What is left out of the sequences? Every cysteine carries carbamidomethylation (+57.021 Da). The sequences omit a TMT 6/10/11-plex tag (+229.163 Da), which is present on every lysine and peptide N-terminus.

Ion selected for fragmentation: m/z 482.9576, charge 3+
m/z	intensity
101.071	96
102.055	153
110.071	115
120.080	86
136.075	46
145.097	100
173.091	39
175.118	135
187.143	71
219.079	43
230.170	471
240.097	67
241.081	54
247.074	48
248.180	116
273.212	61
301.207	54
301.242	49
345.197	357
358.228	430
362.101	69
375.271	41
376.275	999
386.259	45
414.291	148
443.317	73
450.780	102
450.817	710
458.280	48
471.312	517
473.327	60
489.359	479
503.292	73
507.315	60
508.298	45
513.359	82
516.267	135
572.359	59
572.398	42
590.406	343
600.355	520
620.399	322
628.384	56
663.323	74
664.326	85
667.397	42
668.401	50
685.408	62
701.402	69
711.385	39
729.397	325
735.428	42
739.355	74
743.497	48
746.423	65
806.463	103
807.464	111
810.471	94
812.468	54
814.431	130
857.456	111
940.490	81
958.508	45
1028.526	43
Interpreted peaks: 376.275 = y1; 489.359 = y2; 590.406 = y3; 358.228 = b1; 471.312 = b2; 600.355 = b3; 729.397 = b4; 857.456 = b5; 958.508 = b6; 572.398 = y3-H2O; 711.385 = b4-H2O; 940.490 = b6-H2O; 443.317 = a2; 572.359 = a3; 701.402 = a4; 101.071 = imm(Q); 102.055 = imm(E); 230.170 = cleaved tag
Ranked matches:
* QIEEQTLK, probability 99%
Modifications: only the fixed ones; Molecular formula: C58[13C]8H113N13[15N]2O20; Calculated monoisotopic mass: 1445.8495 Da; Precursor error: +1.0 ppm; Explained intensity: 52%; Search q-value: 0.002; Taxon: Felis catus; Observed mass: 1445.851 Da; Order taken from the database: none

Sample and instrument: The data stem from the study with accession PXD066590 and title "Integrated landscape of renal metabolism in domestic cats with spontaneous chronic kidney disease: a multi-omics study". The sample was sourced from Felis catus. Sample conditions: material: kidney cortex. Protease: trypsin. The spectra were recorded on Orbitrap Fusion Lumos.